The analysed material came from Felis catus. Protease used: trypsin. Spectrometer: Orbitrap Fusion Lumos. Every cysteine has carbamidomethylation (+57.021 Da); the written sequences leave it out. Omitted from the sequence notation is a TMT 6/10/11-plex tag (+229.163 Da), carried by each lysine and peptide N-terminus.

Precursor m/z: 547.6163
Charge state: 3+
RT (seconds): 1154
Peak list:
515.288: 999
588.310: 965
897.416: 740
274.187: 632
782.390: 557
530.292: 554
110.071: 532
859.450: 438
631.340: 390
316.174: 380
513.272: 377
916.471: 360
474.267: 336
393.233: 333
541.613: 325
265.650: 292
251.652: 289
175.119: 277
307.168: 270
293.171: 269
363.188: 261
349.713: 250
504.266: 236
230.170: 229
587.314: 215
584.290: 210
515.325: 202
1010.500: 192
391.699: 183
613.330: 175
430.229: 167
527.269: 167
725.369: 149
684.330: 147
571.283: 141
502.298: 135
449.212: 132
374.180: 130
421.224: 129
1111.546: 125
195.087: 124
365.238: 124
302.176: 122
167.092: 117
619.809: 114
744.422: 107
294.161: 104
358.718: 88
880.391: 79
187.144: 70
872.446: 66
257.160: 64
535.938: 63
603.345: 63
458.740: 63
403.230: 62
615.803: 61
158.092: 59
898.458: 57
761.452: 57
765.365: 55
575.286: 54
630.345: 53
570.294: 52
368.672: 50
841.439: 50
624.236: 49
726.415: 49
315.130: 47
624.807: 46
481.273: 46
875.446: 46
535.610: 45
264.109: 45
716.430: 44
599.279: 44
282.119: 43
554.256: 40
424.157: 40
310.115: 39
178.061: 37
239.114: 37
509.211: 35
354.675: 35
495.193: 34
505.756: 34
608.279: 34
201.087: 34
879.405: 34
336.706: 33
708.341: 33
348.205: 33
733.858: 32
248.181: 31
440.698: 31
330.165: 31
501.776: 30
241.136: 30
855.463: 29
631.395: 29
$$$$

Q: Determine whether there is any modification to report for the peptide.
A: Yes, list deamidation on N5.

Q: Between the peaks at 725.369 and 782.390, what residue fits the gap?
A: The interval measures 57.021 and matches glycine (G), residue mass 57.021.

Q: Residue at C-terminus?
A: Arginine, written R.

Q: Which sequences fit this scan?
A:
1) YHTIN(deam)GHNAEVR - confident

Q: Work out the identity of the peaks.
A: 110.071 [immonium H]; 158.092 [y(1)-NH3]; 167.092 [int GH-CO]; 175.119 [y(1)]; 195.087 [int GH]; 201.087 [int AE]; 230.170 [cleaved tag]; 239.114 [int HT]; 257.160 [y(2)-NH3]; 265.650 [b(2)²⁺]; 274.187 [y(2)]; 307.168 [b(3)-H2O²⁺]; 310.115 [int N(deam)GH]; 315.130 [int NAE]; 316.174 [b(3)²⁺]; 330.165 [int TIN(deam)]; 354.675 [y(6)-NH3²⁺]; 363.188 [y(6)²⁺]; 365.238 [a(1)]; 391.699 [y(7)²⁺]; 393.233 [b(1)]; 403.230 [y(3)]; 421.224 [b(5)-H2O²⁺]; 424.157 [int N(deam)GHN]; 430.229 [b(5)²⁺]; 440.698 [y(8)-NH3²⁺]; 449.212 [y(8)²⁺]; 458.740 [b(6)²⁺]; 474.267 [y(4)]; 502.298 [a(2)]; 505.756 [y(9)²⁺]; 527.269 [b(7)²⁺]; 530.292 [b(2)]; 541.613 [precursor-H2O³⁺]; 570.294 [y(5)-H2O]; 571.283 [y(5)-NH3]; 575.286 [b(8)-H2O²⁺]; 584.290 [b(8)²⁺]; 588.310 [y(5)]; 603.345 [a(3)]; 613.330 [b(3)-H2O]; 615.803 [y(11)-H2O²⁺]; 619.809 [b(9)²⁺]; 624.807 [y(11)²⁺]; 631.340 [b(3)]; 684.330 [b(10)²⁺]; 708.341 [y(6)-NH3]; 716.430 [a(4)]; 725.369 [y(6)]; 726.415 [b(4)-H2O]; 733.858 [b(11)²⁺]; 744.422 [b(4)]; 765.365 [y(7)-NH3]; 782.390 [y(7)]; 841.439 [b(5)-H2O]; 859.450 [b(5)]; 879.405 [y(8)-H2O]; 880.391 [y(8)-NH3]; 897.416 [y(8)]; 898.458 [b(6)-H2O]; 916.471 [b(6)]; 1010.500 [y(9)]; 1111.546 [y(10)]

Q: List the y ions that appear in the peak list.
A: y1, y2, y3, y4, y5, y6, y7, y8, y9, y10 and y11.

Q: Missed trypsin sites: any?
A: None.

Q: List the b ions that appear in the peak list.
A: b1, b2, b3, b4, b5, b6, b7, b8, b9, b10 and b11.